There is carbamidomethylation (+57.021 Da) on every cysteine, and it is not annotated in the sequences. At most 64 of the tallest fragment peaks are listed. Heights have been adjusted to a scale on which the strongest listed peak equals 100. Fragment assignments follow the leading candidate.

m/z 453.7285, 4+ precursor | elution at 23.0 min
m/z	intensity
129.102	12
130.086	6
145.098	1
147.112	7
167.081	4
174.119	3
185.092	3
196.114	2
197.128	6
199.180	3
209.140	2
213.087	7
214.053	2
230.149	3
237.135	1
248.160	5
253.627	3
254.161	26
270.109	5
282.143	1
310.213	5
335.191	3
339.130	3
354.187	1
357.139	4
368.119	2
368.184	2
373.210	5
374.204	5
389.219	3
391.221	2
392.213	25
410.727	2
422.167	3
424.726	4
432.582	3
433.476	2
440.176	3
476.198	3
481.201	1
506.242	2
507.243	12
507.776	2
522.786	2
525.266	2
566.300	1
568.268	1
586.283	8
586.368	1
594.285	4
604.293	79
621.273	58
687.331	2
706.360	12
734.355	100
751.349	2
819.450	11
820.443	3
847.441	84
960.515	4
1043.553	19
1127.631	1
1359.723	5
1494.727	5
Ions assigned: 147.11: y1 | 248.16: y2 | 335.19: y3 | 392.21: y4 | 507.24: y5 | 604.29: y6 | 254.16: b2 | 391.22: b3 | 196.11: b3(2+) | 506.24: b4 | 253.63: b4(2+) | 621.27: b5 | 734.36: b6 | 847.44: b7 | 960.52: b8 | 129.10: y1-H2O | 130.09: y1-NH3 | 230.15: y2-H2O | 374.20: y4-H2O | 586.28: y6-H2O | 687.33: y7-CH4SO | 1127.63: y11-CH4SO | 237.14: b2-NH3 | 373.21: b3-H2O | 1043.55: b9-H2O | 706.36: a6 | 819.45: a7 | 185.09: int(PD-CO) | 213.09: int(PD) | 270.11: int(PDG) | 357.14: int(PDGS) | 368.12: int(HDD) | 481.20: int(HDDI)
Matches:
  RPHDDILITM[Oxidation]PDGSTK (prob. 99%)
Elemental formula: C76H126N22O27S; Calculated mass: 1810.8883 Da; Precursor mass error: -1.9 ppm; Intensity explained: 86%; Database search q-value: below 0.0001; Source protein: threonine--tRNA ligase (SMACR_03505, A0A8S8ZFC1); Position in protein: 74-89; Organism: Sordaria macrospora; Observed mass: 1810.885 Da

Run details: The analysed material came from Sordaria macrospora. Sample conditions: strain: R19027 (wild type); genotype: wild type; genome: PRJNA391581; material: mycelium; time: 7 days; medium: BMM liquid medium; method: trypsin digestion, pH 8. Protease used: trypsin.